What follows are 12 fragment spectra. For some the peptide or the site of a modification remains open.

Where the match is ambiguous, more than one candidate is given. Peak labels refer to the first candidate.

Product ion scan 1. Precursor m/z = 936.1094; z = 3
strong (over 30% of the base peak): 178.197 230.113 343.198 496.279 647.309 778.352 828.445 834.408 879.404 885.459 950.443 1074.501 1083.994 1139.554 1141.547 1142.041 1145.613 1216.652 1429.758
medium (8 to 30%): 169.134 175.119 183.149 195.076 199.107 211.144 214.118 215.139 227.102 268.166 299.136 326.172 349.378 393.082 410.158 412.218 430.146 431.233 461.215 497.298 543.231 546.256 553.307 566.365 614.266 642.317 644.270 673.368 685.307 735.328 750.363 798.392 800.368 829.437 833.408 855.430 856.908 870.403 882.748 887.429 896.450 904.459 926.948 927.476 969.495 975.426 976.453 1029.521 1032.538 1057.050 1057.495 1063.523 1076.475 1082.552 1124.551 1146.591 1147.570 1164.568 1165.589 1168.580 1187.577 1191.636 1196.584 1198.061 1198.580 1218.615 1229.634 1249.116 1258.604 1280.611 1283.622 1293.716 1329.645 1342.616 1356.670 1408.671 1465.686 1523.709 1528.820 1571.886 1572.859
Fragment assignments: y1+ (175.12), y3+ (431.23), y4+ (546.26), y5+ (647.31), y6+ (778.35), y7+ (879.40), y8+ (950.44), y9+ (1063.52), y10+ (1164.57), y13+ (1523.71), y18++ (1083.99), y20++ (1198.06), b4+ (299.14), b5+ (412.22), b11+ (1168.58), y12-H2O+ (1408.67), a3+ (214.12), internal PGL (268.17), internal LDP (326.17), internal PGLLD (496.28), internal PC(+57.02)E(+14.02)KD (644.27)
Matches:
#1 GSPGLLDPC(+57.02)E(+14.02)KDPFDTLATMTDQQR | long shot
#2 GSPGLLDPC(+57.02)EKD(+14.02)PFDTLATMTDQQR | long shot
#3 GSPGLLDPC(+57.02)EK(+14.02)DPFDTLATMTDQQR | long shot
#4 GSPGLLDPC(+57.02)EKDPFD(+14.02)TLATMTDQQR | long shot
Same sequence; the site is what is uncertain.

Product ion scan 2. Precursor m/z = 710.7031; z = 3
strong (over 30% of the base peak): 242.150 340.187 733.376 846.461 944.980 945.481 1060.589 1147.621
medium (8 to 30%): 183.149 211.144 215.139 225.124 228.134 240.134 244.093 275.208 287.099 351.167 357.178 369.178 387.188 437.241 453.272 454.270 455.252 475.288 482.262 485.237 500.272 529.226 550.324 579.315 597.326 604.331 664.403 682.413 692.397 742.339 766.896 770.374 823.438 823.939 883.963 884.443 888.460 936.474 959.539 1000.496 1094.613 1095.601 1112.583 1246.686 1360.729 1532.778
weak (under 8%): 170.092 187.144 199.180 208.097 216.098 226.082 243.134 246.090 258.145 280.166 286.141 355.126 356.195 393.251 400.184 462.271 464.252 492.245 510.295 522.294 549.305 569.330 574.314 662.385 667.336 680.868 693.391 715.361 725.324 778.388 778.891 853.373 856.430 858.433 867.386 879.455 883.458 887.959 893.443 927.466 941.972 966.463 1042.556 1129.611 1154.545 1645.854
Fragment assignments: y2+ (275.21), y4+ (475.29), y5+ (604.33), y6+ (733.38), y7+ (846.46), y8+ (959.54), y9+ (1060.59), y10+ (1147.62), y10++ (574.31), y11+ (1246.69), y12+ (1360.73), y12++ (680.87), y13+ (1532.78), y13++ (766.90), y14+ (1645.85), y14++ (823.44), y15++ (887.96), y16++ (944.98), b2+ (242.15), b3+ (356.20), b4+ (485.24), b6+ (770.37), y6-H2O+ (715.36), y10-H2O+ (1129.61), y16-NH3++ (936.47), y17-NH3++ (1000.50), b2-NH3+ (225.12), b7-NH3+ (867.39), b8-NH3+ (966.46), internal TL-CO (187.14), internal TL (215.14), internal NE-CO (216.10), internal NE-H2O (226.08), internal EK-H2O (240.13), internal EL (243.13), internal NE (244.09), internal EK (258.15), internal LD(+57.02) (286.14), internal D(+57.02)N (287.10), internal NEL (357.18), internal LD(+57.02)N (400.18), internal NELD(+57.02) (529.23), y14++ iso1 (823.94), y15++ iso1 (888.46), y16++ iso1 (945.48)
Matches:
#1 LQNELD(+57.02)NVSTLLEEAEKK | very likely
Modified residues: carbamidomethylation on D6

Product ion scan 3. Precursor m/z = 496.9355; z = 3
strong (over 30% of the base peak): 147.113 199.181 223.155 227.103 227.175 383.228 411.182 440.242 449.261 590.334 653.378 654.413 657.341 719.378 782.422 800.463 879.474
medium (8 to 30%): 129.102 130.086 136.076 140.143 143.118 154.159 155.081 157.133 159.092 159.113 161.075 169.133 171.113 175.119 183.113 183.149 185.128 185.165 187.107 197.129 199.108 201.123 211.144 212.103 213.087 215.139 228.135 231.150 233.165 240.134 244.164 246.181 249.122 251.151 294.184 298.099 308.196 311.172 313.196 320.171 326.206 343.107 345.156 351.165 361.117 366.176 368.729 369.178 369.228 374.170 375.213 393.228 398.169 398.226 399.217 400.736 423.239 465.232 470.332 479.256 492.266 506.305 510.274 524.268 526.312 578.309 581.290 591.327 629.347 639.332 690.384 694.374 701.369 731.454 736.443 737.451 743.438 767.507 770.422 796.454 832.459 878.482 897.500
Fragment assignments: y1+ (147.11), y2+ (246.18), y5+ (590.33), y6+ (719.38), y7+ (832.46), b3+ (423.24), b4+ (510.27), b5+ (657.34), b6+ (770.42), y1-H2O+ (129.10), y1-NH3+ (130.09), y6-H2O+ (701.37), b4-H2O+ (492.27), b5-H2O+ (639.33), b5-H2O++ (320.17), a5+ (629.35), internal EGC(+71.04)-H2O (343.11), internal EGC(+71.04) (361.12)
Matches:
#1 KFFSFIEGC(+71.04)LVK | likely

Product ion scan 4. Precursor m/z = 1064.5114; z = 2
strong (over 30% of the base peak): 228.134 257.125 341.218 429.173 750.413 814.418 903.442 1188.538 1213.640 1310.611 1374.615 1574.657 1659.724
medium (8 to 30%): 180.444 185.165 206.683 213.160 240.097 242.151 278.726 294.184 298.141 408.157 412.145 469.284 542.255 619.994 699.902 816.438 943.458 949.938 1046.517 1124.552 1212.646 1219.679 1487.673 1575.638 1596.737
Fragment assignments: y2+ (294.18), y6+ (814.42), y7+ (943.46), y9+ (1188.54), y11+ (1374.62), y12+ (1487.67), y14+ (1659.72), b2+ (213.16), b3+ (341.22), b4+ (469.28), y9-CH4SO+ (1124.55), y11-CH4SO+ (1310.61), a2+ (185.17), internal AEP (298.14), internal PYM(+15.99) (408.16), internal QQGD (429.17)
Matches:
#1 VLQQGDIGEC(+71.04)AEPYM(+15.99)IFK | likely

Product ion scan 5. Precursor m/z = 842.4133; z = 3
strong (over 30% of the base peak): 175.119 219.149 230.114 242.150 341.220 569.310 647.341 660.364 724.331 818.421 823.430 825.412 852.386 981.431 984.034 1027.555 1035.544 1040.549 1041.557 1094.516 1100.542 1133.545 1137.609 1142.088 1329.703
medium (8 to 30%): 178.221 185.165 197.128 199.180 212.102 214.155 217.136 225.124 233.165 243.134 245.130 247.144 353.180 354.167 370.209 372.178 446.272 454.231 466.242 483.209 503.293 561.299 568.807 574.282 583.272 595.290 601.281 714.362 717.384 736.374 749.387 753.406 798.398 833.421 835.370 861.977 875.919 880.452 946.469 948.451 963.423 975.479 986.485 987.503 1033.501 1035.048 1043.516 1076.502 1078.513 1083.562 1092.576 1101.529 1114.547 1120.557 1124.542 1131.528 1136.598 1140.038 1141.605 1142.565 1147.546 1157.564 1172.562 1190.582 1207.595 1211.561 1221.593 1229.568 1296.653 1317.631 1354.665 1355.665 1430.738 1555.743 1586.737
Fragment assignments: y1+ (175.12), y4+ (446.27), y5+ (561.30), y6+ (660.36), y7+ (823.43), y8+ (986.49), y9+ (1100.54), y11+ (1296.65), y14+ (1555.74), y20++ (1140.04), b2+ (247.14), b7+ (833.42), b10+ (1114.55), b11+ (1229.57), y20-NH3++ (1131.53), b11-H2O+ (1211.56), a2+ (219.15)
Matches:
#1 FVDGLM(+57.02)IHSGDPVNYYVDTAVR | long shot
#2 FVD(+57.02)GLMIHSGDPVNYYVDTAVR | long shot
#3 FVDGLMIH(+57.02)SGDPVNYYVDTAVR | long shot
Same sequence; the site is what is uncertain.

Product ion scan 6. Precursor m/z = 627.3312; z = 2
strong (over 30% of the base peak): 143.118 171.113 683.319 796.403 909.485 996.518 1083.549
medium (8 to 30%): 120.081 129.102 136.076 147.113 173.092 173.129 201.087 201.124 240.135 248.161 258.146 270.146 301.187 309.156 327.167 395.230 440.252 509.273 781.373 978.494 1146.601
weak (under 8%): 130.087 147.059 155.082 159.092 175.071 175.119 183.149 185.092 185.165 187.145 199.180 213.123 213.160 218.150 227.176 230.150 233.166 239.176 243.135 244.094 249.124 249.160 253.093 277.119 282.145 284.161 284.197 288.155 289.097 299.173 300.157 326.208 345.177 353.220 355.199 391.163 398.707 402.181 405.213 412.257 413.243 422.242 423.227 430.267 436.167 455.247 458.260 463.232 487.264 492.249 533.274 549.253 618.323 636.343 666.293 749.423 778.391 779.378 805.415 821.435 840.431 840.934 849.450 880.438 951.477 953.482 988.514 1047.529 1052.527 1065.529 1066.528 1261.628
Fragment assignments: y1+ (147.11), y2+ (248.16), y3+ (395.23), y4+ (509.27), y5+ (683.32), y6+ (796.40), y6++ (398.71), y7+ (909.49), y7++ (455.25), y8+ (996.52), y9+ (1083.55), b2+ (171.11), b3+ (258.15), b4+ (345.18), b5+ (458.26), y1-H2O+ (129.10), y1-NH3+ (130.09), y4-NH3+ (492.25), y5-NH3+ (666.29), y6-H2O+ (778.39), y6-NH3+ (779.38), y9-NH3+ (1066.53), y9-H2O++ (533.27), b3-H2O+ (240.14), b4-H2O+ (327.17), b5-H2O+ (440.25), a2+ (143.12), a3+ (230.15), a5+ (430.27), prec-H2O++ (618.32), internal LS-CO (173.13), internal SS (175.07), internal LL-CO (199.18), internal LS (201.12), internal LL (227.18), internal FT (249.12), internal LSS-H2O (270.15), internal LSS (288.16), internal C(+71.04)N (289.10), internal LC(+71.04)N (402.18), internal C(+71.04)NF (436.17), internal LC(+71.04)NF (549.25), imm. F (120.08)
Matches:
#1 GLSSLLC(+71.04)NFTK | very likely
Modified residues: propionamide on C7

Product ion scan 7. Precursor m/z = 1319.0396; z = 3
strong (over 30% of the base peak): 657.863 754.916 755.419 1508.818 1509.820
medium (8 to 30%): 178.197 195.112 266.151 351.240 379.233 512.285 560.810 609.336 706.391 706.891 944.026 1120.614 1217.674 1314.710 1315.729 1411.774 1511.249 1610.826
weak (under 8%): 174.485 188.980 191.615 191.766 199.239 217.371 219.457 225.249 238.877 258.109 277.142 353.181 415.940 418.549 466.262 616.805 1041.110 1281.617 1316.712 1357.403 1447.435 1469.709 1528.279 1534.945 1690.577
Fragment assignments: y10++ (512.29), y11+ (1120.61), y11++ (560.81), y12+ (1217.67), y12++ (609.34), y13+ (1314.71), y13++ (657.86), y14+ (1411.77), y14++ (706.39), y15+ (1508.82), y15++ (754.92), y19++ (944.03), b3+ (258.11), b15+ (1469.71), b4-H2O+ (353.18), internal PP (195.11), internal PPA (266.15), internal PPAI (379.23), y14++ iso1 (706.89), y15++ iso1 (755.42), y15+ iso1 (1509.82)
Matches:
#1 DAALSAQGSESPLLEDLGLLSPPAIPPPPPPPSQALSAPR selected as M+1 | toss-up

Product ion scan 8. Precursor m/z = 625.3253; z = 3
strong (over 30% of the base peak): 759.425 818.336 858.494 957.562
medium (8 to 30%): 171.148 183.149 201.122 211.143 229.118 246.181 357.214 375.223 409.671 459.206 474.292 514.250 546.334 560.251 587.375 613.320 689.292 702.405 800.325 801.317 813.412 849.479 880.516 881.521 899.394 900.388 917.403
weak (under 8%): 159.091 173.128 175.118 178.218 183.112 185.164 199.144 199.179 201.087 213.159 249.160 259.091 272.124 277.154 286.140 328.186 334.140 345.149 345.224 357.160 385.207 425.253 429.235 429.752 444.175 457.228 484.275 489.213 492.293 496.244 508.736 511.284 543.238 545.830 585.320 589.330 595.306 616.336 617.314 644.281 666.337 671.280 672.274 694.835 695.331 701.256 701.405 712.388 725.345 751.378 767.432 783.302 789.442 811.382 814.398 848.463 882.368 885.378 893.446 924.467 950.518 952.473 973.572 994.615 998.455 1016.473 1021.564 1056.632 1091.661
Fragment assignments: y2+ (246.18), y3+ (375.22), y4+ (474.29), y5+ (587.38), y6+ (702.41), y7+ (759.43), y8+ (858.49), y8++ (429.75), y9+ (957.56), y10+ (1056.63), b4+ (489.21), b5+ (560.25), b6+ (689.29), b7+ (818.34), b8+ (917.40), b9+ (1016.47), y3-H2O+ (357.21), b3-H2O+ (357.16), b6-H2O+ (671.28), b7-H2O+ (800.33), b7-NH3+ (801.32), b8-H2O+ (899.39), b9-H2O+ (998.46), internal VV-CO (171.15), internal SI-CO (173.13), internal SI-H2O (183.11), internal LV-CO (185.16), internal VV (199.14), internal AE (201.09), internal SI (201.12), internal LV (213.16), internal EV (229.12), internal EE (259.09), internal VGD (272.12), internal GDL (286.14), internal EVV (328.19), internal VGDL (385.21), internal NAEE (444.18), internal EEVV (457.23)
Matches:
#1 (+43.01)-MSINAEEVVVGDLVEVK | long shot

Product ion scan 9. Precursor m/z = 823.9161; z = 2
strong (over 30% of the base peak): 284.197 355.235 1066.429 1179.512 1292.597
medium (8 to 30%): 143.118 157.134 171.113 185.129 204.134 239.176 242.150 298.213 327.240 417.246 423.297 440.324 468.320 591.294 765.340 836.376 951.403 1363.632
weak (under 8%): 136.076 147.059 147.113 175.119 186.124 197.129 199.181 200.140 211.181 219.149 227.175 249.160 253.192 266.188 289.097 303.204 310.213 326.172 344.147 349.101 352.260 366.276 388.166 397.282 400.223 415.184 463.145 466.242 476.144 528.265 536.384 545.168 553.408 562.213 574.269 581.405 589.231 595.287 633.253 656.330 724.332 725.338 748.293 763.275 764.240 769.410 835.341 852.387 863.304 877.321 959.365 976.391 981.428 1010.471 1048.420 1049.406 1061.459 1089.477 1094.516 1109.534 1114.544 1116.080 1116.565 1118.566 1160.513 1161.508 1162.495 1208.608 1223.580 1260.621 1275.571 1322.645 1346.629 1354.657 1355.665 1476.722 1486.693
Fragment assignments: y1+ (147.11), y2+ (204.13), y3+ (303.20), y4+ (417.25), y6+ (765.34), y7+ (836.38), y8+ (951.40), y9+ (1066.43), y10+ (1179.51), y11+ (1292.60), y12+ (1363.63), y13+ (1476.72), b2+ (171.11), b3+ (284.20), b4+ (355.24), b5+ (468.32), b6+ (581.41), y2-H2O+ (186.12), y4-NH3+ (400.22), y9-H2O+ (1048.42), y9-NH3+ (1049.41), y10-H2O+ (1161.51), y10-NH3+ (1162.50), y11-NH3+ (1275.57), b3-H2O+ (266.19), a2+ (143.12), a4+ (327.24), a5+ (440.32), a6+ (553.41), internal IA-CO (157.13), internal IA (185.13), internal II-CO (199.18), internal II (227.18), internal IIA (298.21), internal LDD (344.15), internal C(+57.02)M(+57.02) (349.10), internal LDDA (415.18), internal C(+57.02)M(+57.02)N (463.15), internal C(+57.02)M(+57.02)NV (562.21)
Matches:
#1 GIIAILDDAC(+57.02)M(+57.02)NVGK | very likely
Modified residues: carbamidomethylation on C10 and carbamidomethylation on M11

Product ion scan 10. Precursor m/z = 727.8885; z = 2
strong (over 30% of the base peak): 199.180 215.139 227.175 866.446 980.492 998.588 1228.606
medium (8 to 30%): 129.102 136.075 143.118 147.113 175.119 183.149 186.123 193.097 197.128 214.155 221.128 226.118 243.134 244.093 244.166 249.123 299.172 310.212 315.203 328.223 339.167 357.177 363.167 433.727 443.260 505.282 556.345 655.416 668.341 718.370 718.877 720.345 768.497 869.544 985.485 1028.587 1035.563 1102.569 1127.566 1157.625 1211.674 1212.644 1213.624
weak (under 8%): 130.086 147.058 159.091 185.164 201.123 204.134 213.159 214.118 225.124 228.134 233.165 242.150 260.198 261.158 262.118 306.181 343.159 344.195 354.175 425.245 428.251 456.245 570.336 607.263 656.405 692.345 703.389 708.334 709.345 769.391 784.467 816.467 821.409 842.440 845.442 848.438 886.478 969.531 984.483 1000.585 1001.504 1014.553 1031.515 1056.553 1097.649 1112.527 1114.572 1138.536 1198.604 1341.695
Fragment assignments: y1+ (147.11), y2+ (260.20), y4+ (505.28), y5+ (668.34), y6+ (769.39), y7+ (866.45), y7++ (433.73), y8+ (980.49), y9+ (1127.57), y10+ (1228.61), y11+ (1341.70), b2+ (227.18), b3+ (328.22), y1-H2O+ (129.10), y1-NH3+ (130.09), y7-H2O+ (848.44), b3-H2O+ (310.21), a2+ (199.18), prec-H2O++ (718.88), internal TFN (363.17), internal PTYC(+71.04)AL (720.35), imm. Y (136.08)
Matches:
#1 LLTFNPTYC(+71.04)ALK | likely

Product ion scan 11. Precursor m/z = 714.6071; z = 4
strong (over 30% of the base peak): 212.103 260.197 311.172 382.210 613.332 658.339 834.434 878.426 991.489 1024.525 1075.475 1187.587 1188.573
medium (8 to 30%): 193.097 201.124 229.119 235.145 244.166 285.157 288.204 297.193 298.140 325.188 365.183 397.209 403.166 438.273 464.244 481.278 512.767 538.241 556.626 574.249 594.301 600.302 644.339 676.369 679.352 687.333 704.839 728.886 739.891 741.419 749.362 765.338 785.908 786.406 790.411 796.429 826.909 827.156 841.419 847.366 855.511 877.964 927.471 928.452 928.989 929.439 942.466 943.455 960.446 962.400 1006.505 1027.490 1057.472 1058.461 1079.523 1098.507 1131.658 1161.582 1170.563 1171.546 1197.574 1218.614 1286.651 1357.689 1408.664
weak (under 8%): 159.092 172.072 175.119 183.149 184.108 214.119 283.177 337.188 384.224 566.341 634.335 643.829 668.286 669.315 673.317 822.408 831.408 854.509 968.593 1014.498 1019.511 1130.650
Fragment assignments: y2+ (260.20), y6+ (676.37), y7+ (790.41), y8+ (927.47), y8++ (464.24), y9+ (1024.53), y9++ (512.77), y10+ (1187.59), y10++ (594.30), y11+ (1286.65), y11++ (643.83), y12+ (1357.69), y12++ (679.35), y13++ (728.89), y14++ (785.91), y15++ (834.43), y15+++ (556.63), b2+ (229.12), b3+ (403.17), b7+ (831.41), b8+ (960.45), b9+ (1075.48), b9++ (538.24), y9-H2O+ (1006.51), y22-NH3++ (1218.61), b9-H2O+ (1057.47), a2+ (201.12), internal NG (172.07), internal PN-CO (184.11), internal PN (212.10), internal NV (214.12), internal NVA (285.16), internal PNV (311.17), internal IPN (325.19), internal PNVA (382.21), internal NVAV (384.22), internal PNVAV (481.28), internal PNVAVY (644.34), y14++ iso1 (786.41)
Matches:
#1 IDC(+71.04)VSKNEDIPNVAVYPHNGMIDLK | very likely
Modified residues: propionamide on C3

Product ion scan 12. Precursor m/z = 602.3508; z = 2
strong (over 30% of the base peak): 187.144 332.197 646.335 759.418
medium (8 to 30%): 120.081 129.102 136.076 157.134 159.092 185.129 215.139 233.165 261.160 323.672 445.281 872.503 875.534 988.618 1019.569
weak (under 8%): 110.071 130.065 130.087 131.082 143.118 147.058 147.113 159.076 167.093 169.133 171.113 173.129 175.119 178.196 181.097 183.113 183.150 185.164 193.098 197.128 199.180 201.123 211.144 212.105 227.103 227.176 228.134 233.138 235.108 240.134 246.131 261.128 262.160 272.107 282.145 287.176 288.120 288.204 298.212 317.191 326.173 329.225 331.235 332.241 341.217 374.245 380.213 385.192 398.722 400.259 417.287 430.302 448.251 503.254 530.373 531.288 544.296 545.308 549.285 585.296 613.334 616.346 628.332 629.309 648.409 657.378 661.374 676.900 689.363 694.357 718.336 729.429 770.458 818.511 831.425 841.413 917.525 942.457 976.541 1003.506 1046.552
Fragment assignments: y1+ (175.12), y4+ (549.29), y5+ (646.34), y5++ (323.67), y6+ (759.42), y6++ (380.21), y7+ (872.50), y8+ (1019.57), b2+ (185.13), b3+ (332.20), b4+ (445.28), y5-NH3+ (629.31), a2+ (157.13), a4+ (417.29), internal IS-CO (173.13), internal IS-H2O (183.11), internal LP-CO (183.15), internal LL-CO (199.18), internal IS (201.12), internal LP (211.14), internal LL (227.18), internal LF-CO (233.17), internal LF (261.16), internal PC(+71.04) (272.11), internal LFL (374.25), internal LPC(+71.04) (385.19), imm. F (120.08)
Matches:
#1 ALFLLPC(+71.04)ISR | likely

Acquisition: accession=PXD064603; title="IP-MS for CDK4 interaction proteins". This one is from Homo sapiens. Flag immunoprecipitation-mass spectrometry was used to find proteins that interact with CDK4, seeking deubiquitinases that control CDK4 stability. HEK-293T cells were transfected with Flag-tagged CDK4 or an empty Flag vector and the anti-Flag pull-downs were compared. Conditions of this sample: strain: HEK-293T; material: cells; genotype: Flag empty vector; treatment: anti-Flag immunoprecipitation; time: 48 h after transfection; extract: Flag M2-agarose pull-down, SDS-PAGE. Protease: trypsin. The spectra come from Orbitrap Fusion Lumos, and fragmentation was by HCD.